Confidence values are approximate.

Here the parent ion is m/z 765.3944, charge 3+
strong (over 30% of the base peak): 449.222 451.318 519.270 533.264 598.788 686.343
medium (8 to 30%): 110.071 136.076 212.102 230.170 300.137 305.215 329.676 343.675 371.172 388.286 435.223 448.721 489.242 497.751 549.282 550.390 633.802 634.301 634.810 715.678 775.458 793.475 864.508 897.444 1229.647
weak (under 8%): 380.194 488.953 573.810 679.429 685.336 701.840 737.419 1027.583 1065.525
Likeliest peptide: (tmtpro)-EDHPNPAMAYANEVK(tmtpro)
Probability correct: 0.99
Mods: a TMTpro tag on the N-terminus and a TMTpro tag on K15 | Elemental formula: C88[13C]14H158N22[15N]4O31S | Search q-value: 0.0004 | Measured neutral mass: 2293.161 Da | Residues whose order the peaks leave open: E1-D2, P4-N5
Fragment matches: 110.071: imm H; 136.076: imm Y; 212.102: int(PN); 300.137: int(PAM); 305.215: intact tag; 343.675: b3²⁺; 371.172: int(PAMA); 380.194: int(PNPA); 449.222: b5²⁺; 451.318: y1; 489.242: b6-NH3²⁺; 497.751: b6²⁺; 533.264: b7²⁺; 549.282: b2; 550.390: y2; 598.788: b8²⁺; 634.301: b9²⁺; 679.429: y3; 686.343: b3; 775.458: y4-H2O; 793.475: y4; 864.508: y5; 897.444: b5; 1027.583: y6; 1065.525: b7; 1229.647: y8

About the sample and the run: The sample under study is from Homo sapiens. The sample: run type: fraction series; material: spinal cord tissue; extract: high-pH reversed-phase peptide fraction; fraction: 58. For digestion, trypsin was used. These are HCD spectra acquired on Orbitrap Astral.